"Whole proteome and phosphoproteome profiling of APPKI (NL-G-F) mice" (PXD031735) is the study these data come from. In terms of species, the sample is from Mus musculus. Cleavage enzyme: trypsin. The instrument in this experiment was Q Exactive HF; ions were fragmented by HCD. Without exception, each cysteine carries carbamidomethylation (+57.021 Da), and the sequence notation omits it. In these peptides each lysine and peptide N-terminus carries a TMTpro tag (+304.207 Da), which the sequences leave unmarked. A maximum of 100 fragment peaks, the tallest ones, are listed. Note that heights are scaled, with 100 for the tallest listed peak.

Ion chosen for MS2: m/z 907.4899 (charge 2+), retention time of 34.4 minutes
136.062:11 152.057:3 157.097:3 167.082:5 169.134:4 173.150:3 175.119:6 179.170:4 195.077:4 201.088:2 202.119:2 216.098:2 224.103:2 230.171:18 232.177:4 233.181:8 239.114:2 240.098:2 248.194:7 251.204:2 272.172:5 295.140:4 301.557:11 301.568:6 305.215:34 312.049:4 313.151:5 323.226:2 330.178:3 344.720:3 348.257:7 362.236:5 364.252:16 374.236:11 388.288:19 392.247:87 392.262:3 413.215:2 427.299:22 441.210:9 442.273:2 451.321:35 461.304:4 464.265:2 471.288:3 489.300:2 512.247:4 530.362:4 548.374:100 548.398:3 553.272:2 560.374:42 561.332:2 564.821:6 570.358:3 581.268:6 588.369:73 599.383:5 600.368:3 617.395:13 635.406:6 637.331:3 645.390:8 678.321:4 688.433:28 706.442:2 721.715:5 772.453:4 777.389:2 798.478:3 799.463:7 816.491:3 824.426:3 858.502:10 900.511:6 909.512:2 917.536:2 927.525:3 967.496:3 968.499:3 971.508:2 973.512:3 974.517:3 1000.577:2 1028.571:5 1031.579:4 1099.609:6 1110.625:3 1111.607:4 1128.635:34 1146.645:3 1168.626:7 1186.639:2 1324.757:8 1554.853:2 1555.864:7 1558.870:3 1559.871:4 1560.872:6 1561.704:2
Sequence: SPVPSQQAS[+79.9663]PK, probability 99%
Elemental formula: C64[13C]14H131N16[15N]4O26P
Precursor error: +1.1 ppm
Backbone bonds with an ion: 9 of 10
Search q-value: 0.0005
Taxon: Mus musculus
Peak labels: 216.10 int SQ; 295.14 int PSQ-H2O; 305.22 cleaved tag; 313.15 int PSQ; 364.25 a1; 392.25 b1; 441.21 int PSQQ; 451.32 y1; 461.30 a2; 471.29 b2-H2O; 489.30 b2; 512.25 int PSQQA; 530.36 y2-H2O; 548.37 y2; 560.37 a3; 564.82 y8-H3PO4²⁺; 570.36 b3-H2O; 588.37 b3; 617.40 y3-H3PO4; 637.33 int PVPSQQ; 688.43 y4-H3PO4; 772.45 b5; 816.49 y5-H3PO4; 858.50 precursor-H3PO4²⁺; 900.51 b6; 1000.58 a7; 1028.57 b7; 1031.58 y7-H3PO4; 1099.61 b8; 1128.64 y8-H3PO4; 1168.63 b9-H3PO4; 1324.76 y10-H3PO4